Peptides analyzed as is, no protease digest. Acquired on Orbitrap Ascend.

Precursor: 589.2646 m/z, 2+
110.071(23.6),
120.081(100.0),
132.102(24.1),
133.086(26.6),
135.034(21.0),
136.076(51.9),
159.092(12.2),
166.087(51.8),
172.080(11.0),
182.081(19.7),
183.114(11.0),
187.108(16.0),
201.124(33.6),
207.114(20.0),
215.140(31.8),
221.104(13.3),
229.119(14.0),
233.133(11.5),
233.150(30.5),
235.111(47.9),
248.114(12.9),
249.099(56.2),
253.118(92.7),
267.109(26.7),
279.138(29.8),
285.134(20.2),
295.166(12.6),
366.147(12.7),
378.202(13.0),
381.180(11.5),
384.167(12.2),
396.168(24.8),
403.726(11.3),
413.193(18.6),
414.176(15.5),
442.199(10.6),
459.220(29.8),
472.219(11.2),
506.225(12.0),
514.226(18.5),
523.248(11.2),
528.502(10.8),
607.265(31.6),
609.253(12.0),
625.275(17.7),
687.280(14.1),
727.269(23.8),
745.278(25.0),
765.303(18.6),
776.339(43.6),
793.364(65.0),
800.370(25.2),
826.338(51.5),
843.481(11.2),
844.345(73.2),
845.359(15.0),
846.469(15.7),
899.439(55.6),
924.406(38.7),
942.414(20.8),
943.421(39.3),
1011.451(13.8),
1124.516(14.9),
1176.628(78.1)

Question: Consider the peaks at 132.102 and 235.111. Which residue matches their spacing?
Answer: The step is 103.009; cysteine (C) has residue mass 103.009 and matches it.

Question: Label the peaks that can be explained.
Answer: y1 +L at 132.102 | y2 +C at 235.111 | b2 +EH at 267.109 | b3 +F at 414.176 | b6 +DDT at 745.278 | b7 +V at 844.345 | b8 +V at 943.421 | b8^2+ at 472.219 | b2-18 at 249.099 | b3-18 at 396.168 | b6-18 at 727.269 | b7-18 at 826.338 | Imm-H at 110.071 | Imm-F at 120.081

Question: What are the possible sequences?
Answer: EHFDDTVVCL, near certain, 99%

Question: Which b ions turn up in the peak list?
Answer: b2, b3, b6, b7 and b8.